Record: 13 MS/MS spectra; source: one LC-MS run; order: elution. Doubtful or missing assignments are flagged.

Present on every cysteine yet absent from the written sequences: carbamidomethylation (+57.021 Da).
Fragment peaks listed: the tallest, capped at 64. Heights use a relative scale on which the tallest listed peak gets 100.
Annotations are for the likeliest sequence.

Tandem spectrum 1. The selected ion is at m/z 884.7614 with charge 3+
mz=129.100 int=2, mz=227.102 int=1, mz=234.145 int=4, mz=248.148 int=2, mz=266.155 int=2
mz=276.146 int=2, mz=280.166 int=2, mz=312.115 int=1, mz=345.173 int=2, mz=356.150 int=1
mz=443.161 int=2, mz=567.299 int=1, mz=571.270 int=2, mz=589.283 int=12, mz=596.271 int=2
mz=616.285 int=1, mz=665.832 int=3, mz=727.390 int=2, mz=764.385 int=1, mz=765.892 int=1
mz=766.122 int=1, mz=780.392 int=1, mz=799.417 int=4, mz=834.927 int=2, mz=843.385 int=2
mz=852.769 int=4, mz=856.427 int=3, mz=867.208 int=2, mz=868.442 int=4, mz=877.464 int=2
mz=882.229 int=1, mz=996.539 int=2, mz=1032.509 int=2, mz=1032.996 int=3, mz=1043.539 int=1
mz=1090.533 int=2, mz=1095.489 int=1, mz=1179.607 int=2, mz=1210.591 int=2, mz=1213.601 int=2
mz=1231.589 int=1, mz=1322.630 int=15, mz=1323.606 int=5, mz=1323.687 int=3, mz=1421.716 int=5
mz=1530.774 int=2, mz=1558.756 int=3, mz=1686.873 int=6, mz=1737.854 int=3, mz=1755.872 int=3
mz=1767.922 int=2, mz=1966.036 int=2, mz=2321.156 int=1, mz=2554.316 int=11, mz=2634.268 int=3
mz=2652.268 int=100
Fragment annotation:
234.145 y2
312.115 b3
345.173 y3-18
567.299 y10-98^2
571.270 y5-18
589.283 y5
596.271 b5
616.285 y10^2
665.832 y11^2
799.417 y7
834.927 b16-18^2
868.442 y8-98
877.464 b8
996.539 y9-98
1032.509 b19^2
1090.533 b11-18
1231.589 y10
1322.630 b13
1421.716 b14
1530.774 a15
1558.756 b15
1686.873 b16
1755.872 b17-98
1966.036 b19-98
2321.156 b22-98
2652.268 precursor
Hits:
- [-17.0265]-QAEQRPALSGSVDVHKS[+79.9663]PLPEESK	90%

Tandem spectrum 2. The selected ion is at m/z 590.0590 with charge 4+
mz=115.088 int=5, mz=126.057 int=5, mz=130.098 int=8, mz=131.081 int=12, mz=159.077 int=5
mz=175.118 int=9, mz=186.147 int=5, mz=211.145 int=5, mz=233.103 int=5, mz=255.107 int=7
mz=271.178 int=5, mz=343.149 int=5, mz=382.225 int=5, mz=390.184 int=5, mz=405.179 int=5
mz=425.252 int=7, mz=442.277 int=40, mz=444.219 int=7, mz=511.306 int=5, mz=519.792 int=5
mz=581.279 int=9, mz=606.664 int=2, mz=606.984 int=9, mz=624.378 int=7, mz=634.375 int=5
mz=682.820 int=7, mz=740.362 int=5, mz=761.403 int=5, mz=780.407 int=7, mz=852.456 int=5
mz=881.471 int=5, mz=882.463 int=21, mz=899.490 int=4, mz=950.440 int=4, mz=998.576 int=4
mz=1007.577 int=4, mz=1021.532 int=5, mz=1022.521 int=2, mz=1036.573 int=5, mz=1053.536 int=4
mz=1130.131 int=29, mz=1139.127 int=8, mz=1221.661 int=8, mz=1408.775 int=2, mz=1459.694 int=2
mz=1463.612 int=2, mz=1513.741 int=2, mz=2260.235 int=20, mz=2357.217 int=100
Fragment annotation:
131.081 a2
159.077 b2
175.118 y1
271.178 y2-17
425.252 y4-17
442.277 y4
444.219 b4
511.306 y5-98
519.792 b9^2
624.378 y6-98
882.463 b8
1021.532 b9-17
1221.661 y12-98
2357.217 precursor
Hits:
- SAERPILDRPTGADRLS[+79.9663]PGLR	90%

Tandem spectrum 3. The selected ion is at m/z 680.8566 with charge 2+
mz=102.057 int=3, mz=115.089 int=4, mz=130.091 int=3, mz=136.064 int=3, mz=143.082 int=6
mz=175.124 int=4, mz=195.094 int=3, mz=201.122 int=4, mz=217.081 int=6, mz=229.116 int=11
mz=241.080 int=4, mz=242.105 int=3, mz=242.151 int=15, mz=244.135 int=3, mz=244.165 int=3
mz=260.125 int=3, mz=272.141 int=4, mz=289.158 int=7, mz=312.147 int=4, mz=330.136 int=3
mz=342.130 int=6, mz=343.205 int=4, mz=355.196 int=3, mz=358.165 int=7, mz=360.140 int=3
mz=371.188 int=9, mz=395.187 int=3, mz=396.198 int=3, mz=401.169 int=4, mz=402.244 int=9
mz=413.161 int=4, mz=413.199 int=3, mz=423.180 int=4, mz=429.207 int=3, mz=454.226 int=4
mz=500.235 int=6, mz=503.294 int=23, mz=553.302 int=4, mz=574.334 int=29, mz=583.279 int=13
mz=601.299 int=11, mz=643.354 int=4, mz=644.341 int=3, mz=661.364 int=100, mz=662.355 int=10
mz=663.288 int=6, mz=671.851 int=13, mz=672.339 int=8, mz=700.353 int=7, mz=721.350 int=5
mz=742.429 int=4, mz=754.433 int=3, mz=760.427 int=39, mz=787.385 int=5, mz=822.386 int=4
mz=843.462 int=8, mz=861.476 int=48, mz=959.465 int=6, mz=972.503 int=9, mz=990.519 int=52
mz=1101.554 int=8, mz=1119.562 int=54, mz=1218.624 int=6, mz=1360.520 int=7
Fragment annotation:
143.082 b2
201.122 int(TV)
229.116 int(VE)
242.151 b3
260.125 int(SAT)
289.158 y2
342.130 int(EET-18)
360.140 int(EET)
371.188 b4
402.244 y3
500.235 b5
503.294 y4
574.334 y5
583.279 b6-18
601.299 y11-17^2
643.354 y6-18
644.341 y6-17
661.364 y6
671.851 precursor-18^2
672.339 precursor-17^2
700.353 b7
742.429 y7-18
760.427 y7
787.385 b8
843.462 y8-18
861.476 y8
959.465 b10
972.503 y9-18
990.519 y9
1101.554 y10-18
1119.562 y10
1218.624 y11
Hits:
- AAVEETVSATLNR	99%

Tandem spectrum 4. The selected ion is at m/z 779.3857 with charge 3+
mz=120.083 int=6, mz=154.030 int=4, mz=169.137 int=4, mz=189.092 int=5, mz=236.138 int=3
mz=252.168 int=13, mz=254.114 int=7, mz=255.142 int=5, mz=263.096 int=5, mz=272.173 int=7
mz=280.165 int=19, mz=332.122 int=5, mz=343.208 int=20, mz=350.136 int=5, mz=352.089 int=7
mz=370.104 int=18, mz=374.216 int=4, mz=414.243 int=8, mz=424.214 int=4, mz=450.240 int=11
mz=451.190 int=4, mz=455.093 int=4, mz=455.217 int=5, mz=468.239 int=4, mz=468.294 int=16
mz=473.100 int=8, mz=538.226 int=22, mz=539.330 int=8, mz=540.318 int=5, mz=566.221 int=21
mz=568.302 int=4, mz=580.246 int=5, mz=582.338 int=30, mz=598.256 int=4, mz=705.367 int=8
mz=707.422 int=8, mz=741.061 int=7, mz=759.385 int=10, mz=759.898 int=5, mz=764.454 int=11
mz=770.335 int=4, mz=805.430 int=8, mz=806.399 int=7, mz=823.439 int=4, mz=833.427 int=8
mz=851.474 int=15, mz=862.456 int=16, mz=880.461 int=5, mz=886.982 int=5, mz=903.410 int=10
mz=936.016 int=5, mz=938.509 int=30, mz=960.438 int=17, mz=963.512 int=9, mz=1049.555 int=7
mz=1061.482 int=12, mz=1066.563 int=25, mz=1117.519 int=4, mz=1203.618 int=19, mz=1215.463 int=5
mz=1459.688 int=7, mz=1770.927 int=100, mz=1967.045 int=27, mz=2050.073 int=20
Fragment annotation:
255.142 y2-17
272.173 y2
352.089 b3-18
370.104 b3
374.216 y8-17^2
468.239 b5-98
468.294 y4
538.226 a5
539.330 y5
566.221 b5
707.422 y7
759.385 y15^2
764.454 y8
851.474 y9
938.509 y10
1049.555 y11-17
1066.563 y11
1203.618 y12
1770.927 y18
1967.045 y20
2050.073 y21-98
Hits:
- STT[+79.9663]PVPGVSNLHQSSGPAAPVPR	55%
- S[+79.9663]TTPVPGVSNLHQSSGPAAPVPR	35%
- ST[+79.9663]TPVPGVSNLHQSSGPAAPVPR	5%
Same sequence; the site is what is uncertain.

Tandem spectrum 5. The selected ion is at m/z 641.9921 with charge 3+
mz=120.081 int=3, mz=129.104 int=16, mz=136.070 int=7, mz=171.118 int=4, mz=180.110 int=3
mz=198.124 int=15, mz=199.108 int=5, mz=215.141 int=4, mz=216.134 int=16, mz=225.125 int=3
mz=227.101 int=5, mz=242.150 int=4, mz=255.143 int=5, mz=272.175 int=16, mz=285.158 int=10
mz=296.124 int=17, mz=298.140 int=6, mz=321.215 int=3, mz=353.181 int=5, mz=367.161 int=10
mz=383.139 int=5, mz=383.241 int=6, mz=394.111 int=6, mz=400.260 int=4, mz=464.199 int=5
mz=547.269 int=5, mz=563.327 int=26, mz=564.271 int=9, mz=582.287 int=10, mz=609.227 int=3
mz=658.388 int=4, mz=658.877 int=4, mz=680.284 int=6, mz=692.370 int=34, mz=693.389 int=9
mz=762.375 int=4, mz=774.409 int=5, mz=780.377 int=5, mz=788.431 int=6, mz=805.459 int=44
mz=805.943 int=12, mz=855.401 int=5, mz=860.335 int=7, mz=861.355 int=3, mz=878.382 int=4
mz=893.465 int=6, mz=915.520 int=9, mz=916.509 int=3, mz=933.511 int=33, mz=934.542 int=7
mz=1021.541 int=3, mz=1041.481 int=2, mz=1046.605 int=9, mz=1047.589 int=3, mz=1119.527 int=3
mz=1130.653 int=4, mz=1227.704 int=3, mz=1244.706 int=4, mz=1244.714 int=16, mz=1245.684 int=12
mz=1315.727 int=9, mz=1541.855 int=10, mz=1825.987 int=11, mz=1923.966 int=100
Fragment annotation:
198.124 b2-18
199.108 b2-17
215.141 int(TL)
216.134 b2
227.101 int(PE)
242.150 int(LQ)
255.143 y2-17
272.175 y2
285.158 b3-98
298.140 int(PEA)
383.139 b3
383.241 y3-17
400.260 y3
563.327 y4
582.287 b6-98
609.227 b5
692.370 y5
780.377 b8-98
788.431 y6-17
805.459 y6
805.943 y14-98^2
861.355 b8-17
878.382 b8
893.465 b9-98
915.520 y7-18
933.511 y7
1021.541 b10-98
1046.605 y8
1119.527 b10
1244.706 y10
1315.727 y11
1541.855 y13
1923.966 precursor
Hits:
- SKS[+79.9663]PEAPTLQLEYKPR	98%

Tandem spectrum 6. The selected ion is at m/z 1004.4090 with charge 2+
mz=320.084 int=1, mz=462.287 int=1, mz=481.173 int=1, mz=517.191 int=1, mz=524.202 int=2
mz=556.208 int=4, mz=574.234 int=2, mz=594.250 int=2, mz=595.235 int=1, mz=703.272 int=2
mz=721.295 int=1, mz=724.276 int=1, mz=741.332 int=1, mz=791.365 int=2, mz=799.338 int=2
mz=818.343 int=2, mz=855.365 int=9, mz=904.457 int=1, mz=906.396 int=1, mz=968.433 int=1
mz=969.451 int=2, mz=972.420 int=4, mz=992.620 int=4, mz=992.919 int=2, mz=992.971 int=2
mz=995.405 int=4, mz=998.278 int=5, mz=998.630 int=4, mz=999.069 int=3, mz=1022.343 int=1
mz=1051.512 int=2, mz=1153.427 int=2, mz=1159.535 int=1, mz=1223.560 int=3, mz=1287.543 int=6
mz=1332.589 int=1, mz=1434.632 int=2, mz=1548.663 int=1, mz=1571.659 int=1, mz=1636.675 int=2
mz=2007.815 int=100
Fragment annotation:
517.191 b6
556.208 b7-18
594.250 y6
703.272 b8-18
741.332 y7
791.365 y9-64
818.343 y17^2
855.365 y9
904.457 y10-64
968.433 y10
995.405 precursor-18^2
1022.343 b11-18
1153.427 b12
1287.543 y13
1548.663 y16
2007.815 precursor
Hits:
- EGGESGGFGDM[+15.9949]LGGFM[+15.9949]GGGEK	90%

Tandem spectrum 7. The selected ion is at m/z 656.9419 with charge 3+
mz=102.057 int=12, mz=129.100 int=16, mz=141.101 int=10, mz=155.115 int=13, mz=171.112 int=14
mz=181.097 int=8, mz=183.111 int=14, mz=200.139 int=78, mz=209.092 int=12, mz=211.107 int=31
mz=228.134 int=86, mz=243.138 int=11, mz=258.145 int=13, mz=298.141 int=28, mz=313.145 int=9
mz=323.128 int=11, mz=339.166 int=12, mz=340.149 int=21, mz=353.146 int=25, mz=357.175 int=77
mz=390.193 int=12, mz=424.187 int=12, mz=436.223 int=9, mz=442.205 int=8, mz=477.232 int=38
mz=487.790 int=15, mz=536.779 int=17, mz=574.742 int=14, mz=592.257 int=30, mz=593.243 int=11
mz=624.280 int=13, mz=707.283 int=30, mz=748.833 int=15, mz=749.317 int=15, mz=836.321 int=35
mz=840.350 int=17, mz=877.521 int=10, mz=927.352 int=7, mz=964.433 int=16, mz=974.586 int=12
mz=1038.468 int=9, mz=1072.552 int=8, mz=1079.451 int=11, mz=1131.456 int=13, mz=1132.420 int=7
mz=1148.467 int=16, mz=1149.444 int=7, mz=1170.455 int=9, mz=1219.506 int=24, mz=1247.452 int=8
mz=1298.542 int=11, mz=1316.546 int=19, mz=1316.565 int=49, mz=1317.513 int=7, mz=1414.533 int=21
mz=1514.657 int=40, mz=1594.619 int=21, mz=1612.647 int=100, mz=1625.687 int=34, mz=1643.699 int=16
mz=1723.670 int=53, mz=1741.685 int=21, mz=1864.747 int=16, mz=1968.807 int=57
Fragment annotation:
200.139 a2
211.107 b2-17
228.134 b2
258.145 y2-18
339.166 b3-18
340.149 b3-17
357.175 b3
390.193 y3
436.223 b4-18
477.232 y4
574.742 y10-98^2
592.257 y5
624.280 precursor-98^3
707.283 y6
836.321 y7
964.433 y8
1079.451 y9
1148.467 y10-98
1219.506 y11-98
1316.565 y12-98
1414.533 y12
1514.657 y14-98
1594.619 y14-18
1612.647 y14
1643.699 y15-98
1723.670 y15-18
1741.685 y15
1968.807 precursor
Hits:
- NLEPTPAS[+79.9663]DKEDDSNEK	99%

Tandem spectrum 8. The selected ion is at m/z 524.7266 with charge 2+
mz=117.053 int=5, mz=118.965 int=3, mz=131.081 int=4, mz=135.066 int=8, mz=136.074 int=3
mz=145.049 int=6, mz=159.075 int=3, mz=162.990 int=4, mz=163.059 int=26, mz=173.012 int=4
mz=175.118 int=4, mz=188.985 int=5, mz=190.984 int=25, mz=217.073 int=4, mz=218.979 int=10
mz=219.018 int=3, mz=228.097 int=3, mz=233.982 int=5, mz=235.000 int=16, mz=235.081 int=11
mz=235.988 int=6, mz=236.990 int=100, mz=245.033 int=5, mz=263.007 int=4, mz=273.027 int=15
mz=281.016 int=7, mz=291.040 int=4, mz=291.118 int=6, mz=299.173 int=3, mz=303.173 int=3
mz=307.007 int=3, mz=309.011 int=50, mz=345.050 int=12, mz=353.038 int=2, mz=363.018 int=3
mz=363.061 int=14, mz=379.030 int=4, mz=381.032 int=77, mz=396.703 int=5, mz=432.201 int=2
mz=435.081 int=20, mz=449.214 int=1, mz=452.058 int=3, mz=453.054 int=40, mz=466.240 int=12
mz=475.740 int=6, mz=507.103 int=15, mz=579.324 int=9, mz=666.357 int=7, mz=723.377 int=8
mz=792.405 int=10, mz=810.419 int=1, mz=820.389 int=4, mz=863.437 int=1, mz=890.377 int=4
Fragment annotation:
131.081 a2
136.074 imm. Y
159.075 b2
175.118 y1
228.097 b3-98
303.173 y2
396.703 y7-98^2
449.214 y3-17
466.240 y3
475.740 precursor-98^2
579.324 y4
666.357 y5
723.377 y6
792.405 y7-98
863.437 y8-98
890.377 y7
Hits:
- SAS[+79.9663]GSLYQR	90%

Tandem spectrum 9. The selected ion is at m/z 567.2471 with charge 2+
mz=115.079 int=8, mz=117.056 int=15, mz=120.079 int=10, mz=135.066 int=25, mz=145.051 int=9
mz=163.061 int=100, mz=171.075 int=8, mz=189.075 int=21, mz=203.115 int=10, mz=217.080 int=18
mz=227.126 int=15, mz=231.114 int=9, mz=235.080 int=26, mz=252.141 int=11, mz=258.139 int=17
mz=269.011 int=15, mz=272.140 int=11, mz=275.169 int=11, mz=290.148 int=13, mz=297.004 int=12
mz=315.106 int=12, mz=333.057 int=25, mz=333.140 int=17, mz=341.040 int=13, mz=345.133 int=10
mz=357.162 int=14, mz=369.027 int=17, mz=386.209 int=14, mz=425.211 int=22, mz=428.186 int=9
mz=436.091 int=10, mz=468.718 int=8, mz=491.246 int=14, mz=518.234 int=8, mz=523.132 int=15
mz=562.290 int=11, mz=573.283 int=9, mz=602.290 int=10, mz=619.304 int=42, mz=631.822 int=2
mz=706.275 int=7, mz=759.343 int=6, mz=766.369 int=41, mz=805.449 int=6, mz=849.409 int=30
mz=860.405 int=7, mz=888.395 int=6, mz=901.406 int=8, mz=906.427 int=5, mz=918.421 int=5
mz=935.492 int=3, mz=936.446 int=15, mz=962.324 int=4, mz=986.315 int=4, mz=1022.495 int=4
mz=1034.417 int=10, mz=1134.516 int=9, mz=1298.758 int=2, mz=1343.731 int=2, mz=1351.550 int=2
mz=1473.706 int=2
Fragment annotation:
120.079 imm. F
275.169 y2
425.211 y8-98^2
468.718 y9-98^2
491.246 y4
619.304 y6
766.369 y7
849.409 y8-98
936.446 y9-98
1034.417 y9
Hits:
- VST[+79.9663]FGASEQK	80%
- VS[+79.9663]TFGASEQK	20%
Same sequence; the site is what is uncertain.

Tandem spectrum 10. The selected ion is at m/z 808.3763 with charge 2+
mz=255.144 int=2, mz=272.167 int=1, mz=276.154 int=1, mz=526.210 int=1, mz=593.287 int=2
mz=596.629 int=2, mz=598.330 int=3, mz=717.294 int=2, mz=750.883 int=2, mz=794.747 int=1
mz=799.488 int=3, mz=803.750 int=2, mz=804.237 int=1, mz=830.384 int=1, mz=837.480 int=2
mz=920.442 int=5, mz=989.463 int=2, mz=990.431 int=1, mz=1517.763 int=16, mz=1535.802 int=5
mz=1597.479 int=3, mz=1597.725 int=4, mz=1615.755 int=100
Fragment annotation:
255.144 y2-17
272.167 y2
598.330 b6-98
920.442 y8
989.463 y9-98
1615.755 precursor
Hits:
- SSVVRS[+79.9663]PTEASYPR	50%

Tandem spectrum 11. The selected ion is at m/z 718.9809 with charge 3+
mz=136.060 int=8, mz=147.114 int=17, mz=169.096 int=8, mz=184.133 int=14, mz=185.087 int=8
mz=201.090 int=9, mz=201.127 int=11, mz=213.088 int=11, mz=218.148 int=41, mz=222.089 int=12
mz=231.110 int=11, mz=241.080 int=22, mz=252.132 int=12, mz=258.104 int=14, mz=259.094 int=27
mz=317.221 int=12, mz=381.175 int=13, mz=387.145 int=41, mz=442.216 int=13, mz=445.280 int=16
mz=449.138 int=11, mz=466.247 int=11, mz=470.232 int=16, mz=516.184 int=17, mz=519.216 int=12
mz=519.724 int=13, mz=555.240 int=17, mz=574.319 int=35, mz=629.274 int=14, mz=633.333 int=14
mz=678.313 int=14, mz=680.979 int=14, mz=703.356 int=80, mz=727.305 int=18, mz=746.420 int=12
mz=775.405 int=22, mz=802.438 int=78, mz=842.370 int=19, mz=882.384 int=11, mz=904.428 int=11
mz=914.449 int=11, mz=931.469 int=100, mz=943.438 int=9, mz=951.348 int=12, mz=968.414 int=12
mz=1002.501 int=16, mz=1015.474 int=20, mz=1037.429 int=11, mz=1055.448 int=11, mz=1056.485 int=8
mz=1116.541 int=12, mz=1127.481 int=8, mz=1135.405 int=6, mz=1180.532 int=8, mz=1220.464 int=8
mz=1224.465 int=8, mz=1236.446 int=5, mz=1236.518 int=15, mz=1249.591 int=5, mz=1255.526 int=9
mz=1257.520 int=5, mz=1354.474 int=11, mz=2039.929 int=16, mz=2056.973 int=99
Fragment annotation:
147.114 y1
169.096 b2
201.090 int(AE)
201.127 y2-17
218.148 y2
252.132 b3-18
259.094 int(EE)
317.221 y3
445.280 y4
466.247 y8^2
470.232 b5
574.319 y5
629.274 y18^3
703.356 y6
802.438 y7
842.370 b9
914.449 y8-17
931.469 y8
968.414 b11-98
1002.501 y9
1055.448 b12-98
1135.405 b12-18
1224.465 b13
1255.526 b14-98
Hits:
- APTAESNGNGS[+79.9663]SAEVEEQVAK	65%
- APTAES[+79.9663]NGNGSSAEVEEQVAK	15%
- APTAESNGNGSS[+79.9663]AEVEEQVAK	15%
Same sequence; the site is what is uncertain.

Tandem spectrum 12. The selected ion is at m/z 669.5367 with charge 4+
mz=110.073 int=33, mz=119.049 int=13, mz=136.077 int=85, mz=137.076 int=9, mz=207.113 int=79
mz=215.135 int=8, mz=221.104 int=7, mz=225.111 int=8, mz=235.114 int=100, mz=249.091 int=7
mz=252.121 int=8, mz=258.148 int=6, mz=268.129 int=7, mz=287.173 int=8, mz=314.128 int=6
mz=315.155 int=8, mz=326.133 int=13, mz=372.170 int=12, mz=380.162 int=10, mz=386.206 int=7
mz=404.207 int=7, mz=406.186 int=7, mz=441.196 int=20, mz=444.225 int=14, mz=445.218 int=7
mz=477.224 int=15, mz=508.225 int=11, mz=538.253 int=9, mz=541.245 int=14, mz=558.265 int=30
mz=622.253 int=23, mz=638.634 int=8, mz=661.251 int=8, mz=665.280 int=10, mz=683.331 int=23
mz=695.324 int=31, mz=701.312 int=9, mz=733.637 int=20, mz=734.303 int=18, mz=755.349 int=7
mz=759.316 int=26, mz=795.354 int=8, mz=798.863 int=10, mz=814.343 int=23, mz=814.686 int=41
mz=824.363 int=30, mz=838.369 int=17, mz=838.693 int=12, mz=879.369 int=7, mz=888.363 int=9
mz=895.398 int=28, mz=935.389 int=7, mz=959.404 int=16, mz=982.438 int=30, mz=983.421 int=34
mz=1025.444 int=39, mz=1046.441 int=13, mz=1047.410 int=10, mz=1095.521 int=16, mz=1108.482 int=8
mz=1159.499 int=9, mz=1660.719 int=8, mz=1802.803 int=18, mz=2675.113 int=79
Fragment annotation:
110.073 imm. H
136.077 imm. Y
207.113 a2
380.162 y6^2
508.225 y4
558.265 y5-64
622.253 y5
665.280 precursor-17^4
695.324 y6-64
733.637 y19^3
759.316 y6
814.343 y21^3
824.363 y7-64
888.363 y7
895.398 y8-64
959.404 y8
982.438 y9-64
1046.441 y9
1095.521 y10-64
1159.499 y10
1660.719 y15
2675.113 precursor
Hits:
- YALEPHHS[+79.9663]PSTSELSAEHNGM[+15.9949]ER	75%

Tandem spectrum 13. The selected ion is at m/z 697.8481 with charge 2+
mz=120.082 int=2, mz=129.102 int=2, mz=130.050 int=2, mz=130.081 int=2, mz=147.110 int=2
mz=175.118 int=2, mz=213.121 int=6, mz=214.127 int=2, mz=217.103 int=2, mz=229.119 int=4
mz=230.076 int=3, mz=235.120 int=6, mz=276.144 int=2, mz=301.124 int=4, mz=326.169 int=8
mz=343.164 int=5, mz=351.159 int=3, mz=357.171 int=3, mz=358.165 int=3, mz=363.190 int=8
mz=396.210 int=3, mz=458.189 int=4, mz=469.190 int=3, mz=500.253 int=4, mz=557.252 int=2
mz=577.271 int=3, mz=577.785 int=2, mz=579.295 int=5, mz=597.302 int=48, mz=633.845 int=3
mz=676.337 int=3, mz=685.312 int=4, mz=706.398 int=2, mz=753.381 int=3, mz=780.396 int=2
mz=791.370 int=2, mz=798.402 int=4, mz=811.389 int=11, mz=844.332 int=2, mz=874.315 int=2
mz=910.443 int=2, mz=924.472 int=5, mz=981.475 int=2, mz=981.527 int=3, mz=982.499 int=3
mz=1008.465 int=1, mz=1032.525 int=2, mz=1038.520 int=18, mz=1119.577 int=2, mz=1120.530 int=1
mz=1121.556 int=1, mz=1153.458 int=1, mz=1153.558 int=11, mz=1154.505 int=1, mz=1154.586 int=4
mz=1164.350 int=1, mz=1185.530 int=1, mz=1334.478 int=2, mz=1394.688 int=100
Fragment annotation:
129.102 y1-18
230.076 int(DGG)
343.164 int(LDGG)
357.171 b4
363.190 y3
500.253 y4
577.271 y11^2
579.295 y5-18
597.302 y5
780.396 b9-18
798.402 b9
811.389 y7
924.472 y8
1032.525 b11
1038.520 y10
1153.558 y11
1394.688 precursor
Hits:
- GALDGGLDVPHSEK	99%

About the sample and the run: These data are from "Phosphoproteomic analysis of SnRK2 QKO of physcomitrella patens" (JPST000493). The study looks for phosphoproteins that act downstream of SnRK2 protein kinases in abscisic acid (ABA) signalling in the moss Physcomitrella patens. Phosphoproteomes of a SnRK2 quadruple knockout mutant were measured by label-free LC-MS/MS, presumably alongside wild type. Phosphopeptide analysis by LC-MS/MS on a TripleTOF 5600; identification with Mascot and label-free quantification with Skyline. Conditions of this sample: organism: Physcomitrella patens. The peptides come from proteins digested with trypsin. Mass spectrometer used: TripleTOF 5600.